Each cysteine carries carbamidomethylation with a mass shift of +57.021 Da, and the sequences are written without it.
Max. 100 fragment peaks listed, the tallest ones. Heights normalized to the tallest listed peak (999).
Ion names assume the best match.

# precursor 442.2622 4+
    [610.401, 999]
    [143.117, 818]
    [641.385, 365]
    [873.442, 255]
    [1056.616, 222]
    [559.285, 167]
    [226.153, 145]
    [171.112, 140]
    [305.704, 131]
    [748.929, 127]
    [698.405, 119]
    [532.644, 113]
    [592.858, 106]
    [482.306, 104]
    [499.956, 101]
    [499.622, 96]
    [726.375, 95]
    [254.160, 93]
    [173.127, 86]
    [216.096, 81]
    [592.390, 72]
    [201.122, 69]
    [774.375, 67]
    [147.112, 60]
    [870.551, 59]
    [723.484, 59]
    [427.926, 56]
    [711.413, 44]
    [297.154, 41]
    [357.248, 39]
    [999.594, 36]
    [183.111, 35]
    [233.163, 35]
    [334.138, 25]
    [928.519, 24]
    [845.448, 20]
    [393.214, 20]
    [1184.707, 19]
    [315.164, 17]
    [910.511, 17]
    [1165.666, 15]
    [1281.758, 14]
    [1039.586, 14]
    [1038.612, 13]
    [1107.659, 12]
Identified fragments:
147.112	y1 +K
357.248	y3 +PI
610.401	y5 +PR
305.704	y5^2+
723.484	y6 +I
870.551	y7 +F
999.594	y8 +E
1056.616	y9 +G
1184.707	y10 +K
592.858	y10^2+
1281.758	y11 +P
641.385	y11^2+
427.926	y11^3+
698.405	y12^2+ +N
748.929	y13^2+ +T
499.622	y13^3+
532.644	y14^3+ +V
171.112	b2 +GL
1038.612	y9-H2O
1039.586	y9-NH3
143.117	a2
173.127	VT-CO internal
183.111	VT-H2O internal
201.122	VT internal
216.096	TN internal
226.153	PK internal
254.160	PR internal
297.154	VTN-H2O internal
315.164	VTN internal
334.138	GEF internal
559.285	PKGEF internal
499.956	y13^3+ isotope
ID: GLVTNPKGEFIPRPIK, probability 99%
PTMs: none
Monoisotopic mass: 1765.0250 Da
Precursor error: -3.0 ppm
Share of listed intensity explained: 85%

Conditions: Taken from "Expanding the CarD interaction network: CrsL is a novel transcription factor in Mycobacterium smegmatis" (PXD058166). organism=Mycolicibacterium smegmatis. FLAG pull-downs were used to find interaction partners of the essential transcription factor CarD and of ApeB in Mycobacterium smegmatis. Eluates from CarD-FLAG, ApeB-FLAG and untagged wild-type strains were analysed at exponential and stationary growth phase, one run each. The sample: material: cells; genotype: CarD-FLAG; treatment: anhydrotetracycline induction; dose: 1 ng/mL anhydrotetracycline; time: exponential phase (6 h); medium: Middlebrook 7H9 with 0.2% glycerol and 0.05% Tween 80; extract: anti-FLAG immunoprecipitation eluate. The digesting enzyme was trypsin. The instrument was Orbitrap Fusion Lumos, and the fragmentation method was HCD.